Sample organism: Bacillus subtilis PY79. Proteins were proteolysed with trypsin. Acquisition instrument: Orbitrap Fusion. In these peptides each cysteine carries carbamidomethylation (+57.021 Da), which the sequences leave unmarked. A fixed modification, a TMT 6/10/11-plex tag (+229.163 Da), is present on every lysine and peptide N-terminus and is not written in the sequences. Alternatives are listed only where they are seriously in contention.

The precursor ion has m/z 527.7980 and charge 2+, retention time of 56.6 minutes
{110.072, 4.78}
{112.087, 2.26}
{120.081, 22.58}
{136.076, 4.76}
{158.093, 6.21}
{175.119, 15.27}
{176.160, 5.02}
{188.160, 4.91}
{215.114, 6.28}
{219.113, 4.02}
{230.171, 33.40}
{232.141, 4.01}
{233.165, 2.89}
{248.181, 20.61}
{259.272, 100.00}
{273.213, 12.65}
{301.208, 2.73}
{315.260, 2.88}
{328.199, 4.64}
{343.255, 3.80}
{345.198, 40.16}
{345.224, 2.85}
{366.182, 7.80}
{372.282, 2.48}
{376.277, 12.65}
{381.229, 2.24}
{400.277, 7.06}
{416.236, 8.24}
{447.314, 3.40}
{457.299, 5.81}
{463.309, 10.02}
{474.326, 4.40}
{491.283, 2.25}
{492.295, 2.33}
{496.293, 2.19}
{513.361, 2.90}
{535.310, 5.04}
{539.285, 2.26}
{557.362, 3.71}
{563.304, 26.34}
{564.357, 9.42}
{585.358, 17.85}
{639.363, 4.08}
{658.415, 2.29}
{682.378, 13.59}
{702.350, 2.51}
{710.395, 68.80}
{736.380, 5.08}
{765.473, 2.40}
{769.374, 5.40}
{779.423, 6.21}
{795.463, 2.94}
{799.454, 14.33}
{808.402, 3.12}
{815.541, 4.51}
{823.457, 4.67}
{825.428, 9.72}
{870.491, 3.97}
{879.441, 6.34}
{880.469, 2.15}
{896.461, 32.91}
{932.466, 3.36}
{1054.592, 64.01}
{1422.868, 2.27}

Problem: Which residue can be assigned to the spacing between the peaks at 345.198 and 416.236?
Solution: The gap amounts to 71.038; the matching residue is alanine (A) at residue mass 71.037.

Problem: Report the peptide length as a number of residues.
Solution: A total of 7 residues.

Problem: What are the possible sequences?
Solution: N(deam)AFFIGR
Confidence in the match: 99%

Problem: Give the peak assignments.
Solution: 112.087 (immonium R-NH3) | 120.081 (immonium F) | 158.093 (y1-NH3) | 175.119 (y1) | 215.114 (y2-NH3) | 230.171 (tag ion) | 232.141 (y2) | 328.199 (y3-NH3) | 345.198 (b1) | 345.224 (y3) | 366.182 (internal AFF) | 416.236 (b2) | 492.295 (y4) | 535.310 (a3) | 563.304 (b3) | 639.363 (y5) | 710.395 (y6) | 795.463 (a5) | 823.457 (b5) | 1054.592 (precursor)

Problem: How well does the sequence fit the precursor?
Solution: Theoretical m/z = 527.7978, thus error = +0.4 ppm.

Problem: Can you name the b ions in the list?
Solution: b1, b2, b3 and b5.